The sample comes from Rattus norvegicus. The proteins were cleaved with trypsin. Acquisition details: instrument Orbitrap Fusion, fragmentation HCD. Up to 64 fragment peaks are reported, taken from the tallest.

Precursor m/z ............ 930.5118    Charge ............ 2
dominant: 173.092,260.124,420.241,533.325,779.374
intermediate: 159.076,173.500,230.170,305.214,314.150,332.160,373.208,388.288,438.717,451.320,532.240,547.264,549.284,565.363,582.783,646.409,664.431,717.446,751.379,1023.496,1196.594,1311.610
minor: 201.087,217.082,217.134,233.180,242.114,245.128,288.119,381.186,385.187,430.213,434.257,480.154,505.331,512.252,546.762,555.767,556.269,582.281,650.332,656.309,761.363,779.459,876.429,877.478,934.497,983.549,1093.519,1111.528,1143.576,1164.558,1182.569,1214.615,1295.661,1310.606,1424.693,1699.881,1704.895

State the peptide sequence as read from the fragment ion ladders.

The precursor m/z of 930.5118 at charge 2+ translates to a neutral mass of 1859.009 Da.

y ions in order from the C-terminus, measured from water plus a proton (19.018):
y1 451.320: +432.302 = K(+304.21)
y2 565.363: +114.043 = N
y3 664.431: +99.068 = V
y4 779.459: +115.028 = D
y6 983.549: +204.090 = tentatively F + G, order unknown
y7 1143.576: +160.027 = C(+57.02)
y8 1214.615: +71.039 = A
Subtracting the last y ion from MH+: 645.40 = residues left unassigned

Stepping through the b ions from the N-terminus, beginning from a proton (1.007):
b1 420.241: +419.234 = D with the terminal +304.21
b2 533.325: +113.084 = L/I
b3 646.409: +113.084 = L/I
b4 717.446: +71.037 = A
b5 877.478: +160.032 = C(+57.02)
b6 934.497: +57.019 = G
b8 1196.594: +262.097 = tentatively D + F, or M + M, order unknown
b9 1295.661: +99.067 = V
The last b ion falls 546.34 short of MH+ minus water, which corresponds to tentatively K(+304.21) + N, order unknown

Between the cleavages of b 934.497 and y 779.459, by the precursor mass: 147.07 = F

Answer: the peptide is (+304.21)-DIIAC(+57.02)GFDVNK(+304.21), with calculated mass 1859.011 Da. Caveat: nothing in these steps tells L from I.

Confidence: confident
Peak identities:
* 451.32 = y1 +K(+304.21)
* 565.36 = y2 +N
* 664.43 = y3 +V
* 779.46 = y4 +D
* 983.55 = y6 +GF
* 1143.58 = y7 +C(+57.02)
* 1214.62 = y8 +A
* 420.24 = b1 +(+304.21)-D
* 533.33 = b2 +I
* 646.41 = b3 +I
* 717.45 = b4 +A
* 877.48 = b5 +C(+57.02)
* 934.50 = b6 +G
* 1196.59 = b8 +FD
* 1295.66 = b9 +V
* 505.33 = a2
* 480.15 = internal-C(+57.02)GFD
* 305.21 = intact tag